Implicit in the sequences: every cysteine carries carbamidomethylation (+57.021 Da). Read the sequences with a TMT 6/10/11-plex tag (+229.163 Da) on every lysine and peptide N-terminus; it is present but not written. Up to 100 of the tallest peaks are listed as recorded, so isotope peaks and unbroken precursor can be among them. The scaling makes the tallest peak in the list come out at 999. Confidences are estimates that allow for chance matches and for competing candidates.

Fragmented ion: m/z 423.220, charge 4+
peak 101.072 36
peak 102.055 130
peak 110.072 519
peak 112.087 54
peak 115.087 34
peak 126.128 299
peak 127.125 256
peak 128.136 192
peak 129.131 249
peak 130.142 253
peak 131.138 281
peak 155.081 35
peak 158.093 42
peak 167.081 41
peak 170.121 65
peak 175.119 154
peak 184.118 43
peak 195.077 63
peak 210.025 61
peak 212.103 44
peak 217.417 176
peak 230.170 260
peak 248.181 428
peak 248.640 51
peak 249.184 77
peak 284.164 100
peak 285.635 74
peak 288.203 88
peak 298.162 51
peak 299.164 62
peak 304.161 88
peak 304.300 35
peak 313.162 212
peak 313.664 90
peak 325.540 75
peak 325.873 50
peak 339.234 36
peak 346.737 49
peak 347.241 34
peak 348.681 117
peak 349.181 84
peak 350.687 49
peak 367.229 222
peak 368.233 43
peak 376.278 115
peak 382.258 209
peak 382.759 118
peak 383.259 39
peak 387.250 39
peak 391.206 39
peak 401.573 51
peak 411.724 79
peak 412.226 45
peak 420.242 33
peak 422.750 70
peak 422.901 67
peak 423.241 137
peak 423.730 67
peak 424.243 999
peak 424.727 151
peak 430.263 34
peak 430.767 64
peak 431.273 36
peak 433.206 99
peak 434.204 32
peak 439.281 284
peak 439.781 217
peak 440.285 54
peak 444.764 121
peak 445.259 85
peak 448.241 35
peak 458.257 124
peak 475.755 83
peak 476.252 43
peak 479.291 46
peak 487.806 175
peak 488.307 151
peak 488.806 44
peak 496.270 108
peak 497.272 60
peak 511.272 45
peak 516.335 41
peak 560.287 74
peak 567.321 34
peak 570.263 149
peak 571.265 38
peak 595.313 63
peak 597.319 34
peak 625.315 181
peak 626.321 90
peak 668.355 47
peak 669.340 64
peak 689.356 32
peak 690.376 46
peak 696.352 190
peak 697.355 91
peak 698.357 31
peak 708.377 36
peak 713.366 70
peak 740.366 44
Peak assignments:
* 110.072 = imm H
* 126.128 = reporter
* 131.138 = reporter
* 230.170 = whole tag
* 127.125 = reporter
* 130.142 = reporter
* 129.131 = reporter
* 128.136 = reporter
* 175.119 = y1
* 570.263 = y4
* 102.055 = imm E
* 458.257 = b2
* 433.206 = y3
* 304.161 = y2
* 475.755 = b6 2+
* 411.724 = b5 2+
* 285.635 = y4 2+
* 595.313 = b3
* 112.087 = imm R-NH3
* 298.162 = b3 2+
* 412.226 = b5 2+ 13C
* 511.272 = b7 2+
* 740.366 = y6
* 476.252 = b6 2+ 13C
* 158.093 = y1-NH3
* 571.265 = y4 13C
* 101.072 = imm Q
* 567.321 = a3
* 430.263 = a2
Interpretation: NNHLNQAVHEER, 99%
Theoretical neutral mass: 1688.8546 Da
Bond coverage: 9 of 11
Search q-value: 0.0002
Organism: Rattus norvegicus
Observed mass: 1688.851 Da

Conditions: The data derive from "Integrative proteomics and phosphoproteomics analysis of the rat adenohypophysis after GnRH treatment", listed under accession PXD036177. Sample from Rattus norvegicus. Conditions of this sample: material: adenohypophysis; multiplexed conditions: negative control and GnRH (gonadorelin) treated. Proteolysis: trypsin. Which instrument and fragmentation? Q Exactive HF and HCD.